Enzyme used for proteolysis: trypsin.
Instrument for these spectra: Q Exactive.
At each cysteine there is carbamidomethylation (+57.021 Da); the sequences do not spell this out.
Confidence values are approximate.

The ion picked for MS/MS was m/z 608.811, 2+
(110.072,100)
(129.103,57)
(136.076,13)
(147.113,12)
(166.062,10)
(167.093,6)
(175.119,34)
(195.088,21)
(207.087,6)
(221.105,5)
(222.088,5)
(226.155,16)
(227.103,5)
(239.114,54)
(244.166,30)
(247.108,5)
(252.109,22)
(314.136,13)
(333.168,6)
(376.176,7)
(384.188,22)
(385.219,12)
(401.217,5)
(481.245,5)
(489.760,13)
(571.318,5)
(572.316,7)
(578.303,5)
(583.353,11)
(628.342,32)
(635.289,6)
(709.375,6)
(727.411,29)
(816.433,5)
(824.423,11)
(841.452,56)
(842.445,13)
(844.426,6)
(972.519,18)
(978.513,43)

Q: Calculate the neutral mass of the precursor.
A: The m/z less the proton mass (1.00728), all multiplied by 2, is 1215.607 Da.

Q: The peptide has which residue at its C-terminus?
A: Arginine [R].

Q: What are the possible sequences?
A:
#1 THHNVGGLPER: 99%

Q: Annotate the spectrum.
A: 110.072 (immonium H), 175.119 (y1), 221.105 (b2-H2O), 227.103 (int. PE), 239.114 (b2), 252.109 (int. HN), 376.176 (b3), 384.188 (y3-NH3), 401.217 (y3), 481.245 (y9-NH3++), 489.760 (y9++), 571.318 (y5), 628.342 (y6), 727.411 (y7), 824.423 (y8-NH3), 841.452 (y8), 978.513 (y9)

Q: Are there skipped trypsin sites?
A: None present.

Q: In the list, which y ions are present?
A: y1, y3, y5, y6, y7, y8 and y9.

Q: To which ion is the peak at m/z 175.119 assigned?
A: The identity of the m/z 175.119 peak is y1: the last residue (R), charge 1+.